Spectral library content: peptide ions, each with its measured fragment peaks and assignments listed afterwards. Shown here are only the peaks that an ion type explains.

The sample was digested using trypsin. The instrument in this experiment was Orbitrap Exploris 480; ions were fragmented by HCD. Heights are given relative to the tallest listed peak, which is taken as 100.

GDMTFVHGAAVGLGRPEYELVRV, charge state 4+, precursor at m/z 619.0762
104.053 [51] [imm(M)] 110.072 [18] [imm(H)] 120.082 [50] [imm(F)]
136.077 [11] [imm(Y)] 145.062 [14] [a2+] 173.057 [17] [b2+]
228.137 [6] [int AVG] 608.338 [67] [y17+++] 641.361 [14] [y18+++]
690.381 [13] [y19+++] 690.721 [22] [y19+++ isotope] 694.392 [100] [y12++]
724.069 [45] [y20+++] 743.928 [18] [y13++] 767.746 [21] [y21+++]
779.446 [23] [y14++] 814.966 [17] [y15++] 843.475 [87] [y16++]
912.009 [36] [y17++] 961.550 [9] [y18++] 987.447 [14] [b10+]
1004.543 [15] [y8+]
Confidence: secure

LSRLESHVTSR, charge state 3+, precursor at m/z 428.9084
102.056 [15] [imm(E)] 110.072 [100] [imm(H)] 112.088 [13] [imm(R-NH3)]
175.120 [71] [y1+] 300.169 [31] [y5++] 343.680 [12] [y6++]
363.201 [92] [y3+] 412.222 [31] [b7++] 422.906 [14] [precursor-H2O+++]
462.271 [85] [y4+] 586.313 [18] [y10++] 599.349 [26] [b5+]
658.393 [14] [a6+] 668.377 [19] [b6-H2O+] 686.391 [47] [b6+]
823.447 [19] [b7+]
Confidence: secure

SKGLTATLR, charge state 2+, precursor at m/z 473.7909
112.087 [5] [imm(R-NH3)] 129.114 [3] [imm(R)] 158.092 [4] [y1-NH3+]
175.120 [29] [y1+] 198.124 [4] [b2-H2O+] 216.136 [19] [b2+]
273.156 [2] [b3+] 389.252 [3] [y3+] 421.755 [4] [y8-NH3++]
430.270 [7] [y8++] 460.284 [7] [y4+] 561.338 [26] [y5+]
674.422 [11] [y6+] 713.427 [4] [y7-H2O+] 731.447 [100] [y7+]
Confidence: secure

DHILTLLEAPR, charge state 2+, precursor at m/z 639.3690
102.056 [4] [imm(E)] 110.072 [14] [imm(H)] 175.120 [8] [y1+]
223.157 [2] [int HI-CO] 225.099 [9] [a2+] 235.085 [7] [b2-H2O+]
251.153 [5] [int HI] 253.095 [100] [b2+] 255.149 [4] [y2-NH3+]
272.174 [6] [y2+] 338.184 [5] [a3+] 343.211 [9] [y3+]
348.171 [4] [b3-H2O+] 366.179 [60] [b3+] 472.255 [7] [y4+]
479.264 [8] [b4+] 562.301 [10] [b5-H2O+] 580.312 [5] [b5+]
581.854 [5] [y10++] 585.338 [14] [y5+] 630.368 [5] [precursor-H2O++]
630.860 [4] [precursor-NH3++] 675.384 [3] [b6-H2O+] 693.398 [2] [b6+]
698.424 [19] [y6+] 799.474 [48] [y7+] 894.546 [4] [y8-H2O+]
912.557 [84] [y8+] 1025.642 [44] [y9+]
Confidence: secure

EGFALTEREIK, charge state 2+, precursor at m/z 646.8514
120.081 [74] [imm(F)] 129.103 [29] [y1-H2O+] 130.087 [7] [y1-NH3+]
147.114 [13] [y1+] 159.077 [4] [a2+] 187.073 [10] [b2+]
260.198 [11] [y2+] 316.131 [9] [b3-H2O+] 334.142 [100] [b3+]
387.163 [7] [b4-H2O+] 444.763 [4] [y7++] 480.280 [8] [y8++]
553.816 [11] [y9++] 582.336 [39] [y10++] 637.845 [32] [precursor-H2O++]
674.385 [10] [y5+] 758.416 [4] [y6-NH3+] 775.437 [33] [y6+]
870.513 [6] [y7-H2O+] 888.517 [24] [y7+] 959.560 [21] [y8+]
1033.502 [13] [b9+] 1146.590 [9] [b10+]
Confidence: secure